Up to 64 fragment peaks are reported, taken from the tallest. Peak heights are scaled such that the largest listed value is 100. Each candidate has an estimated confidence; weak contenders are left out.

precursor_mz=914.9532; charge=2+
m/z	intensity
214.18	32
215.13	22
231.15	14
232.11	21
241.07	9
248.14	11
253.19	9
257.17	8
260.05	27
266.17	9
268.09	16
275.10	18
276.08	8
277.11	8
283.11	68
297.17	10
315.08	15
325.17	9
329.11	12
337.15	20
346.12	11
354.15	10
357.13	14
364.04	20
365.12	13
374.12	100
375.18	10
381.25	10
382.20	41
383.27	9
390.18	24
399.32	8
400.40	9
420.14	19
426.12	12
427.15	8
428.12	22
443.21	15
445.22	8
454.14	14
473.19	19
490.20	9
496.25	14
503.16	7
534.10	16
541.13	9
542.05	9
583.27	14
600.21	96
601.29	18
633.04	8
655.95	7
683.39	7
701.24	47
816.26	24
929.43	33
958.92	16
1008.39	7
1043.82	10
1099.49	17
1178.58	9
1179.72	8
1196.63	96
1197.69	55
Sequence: VNC(cam)VC(cam)PGIIDTPLNEK
How sure: 99%
Formula: C77H129N21O26S2
Backbone bonds with an ion: 12 of 15
Peak identities:
mz,ion
276.08,y2
390.18,y3
503.16,y4
600.21,y5
701.24,y6
816.26,y7
929.43,y8
1099.49,y10
1196.63,y11
214.18,b2
374.12,b3
473.19,b4
583.27,y5-17
683.39,y6-18
1178.58,y11-18
357.13,b3-17
346.12,a3
445.22,a4
375.18,b3 13C
601.29,y5 13C
1197.69,y11 13C

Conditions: This one is from Bacillus subtilis subsp. subtilis NCIB 3610 = ATCC 6051 = DSM 10. Experimental condition: strain: NCIB 3610; material: pellicle biofilm cells; time: 32 h. The digest was prepared with trypsin. Ions fragmented via HCD. Fragment tolerance: 0.5 m/z.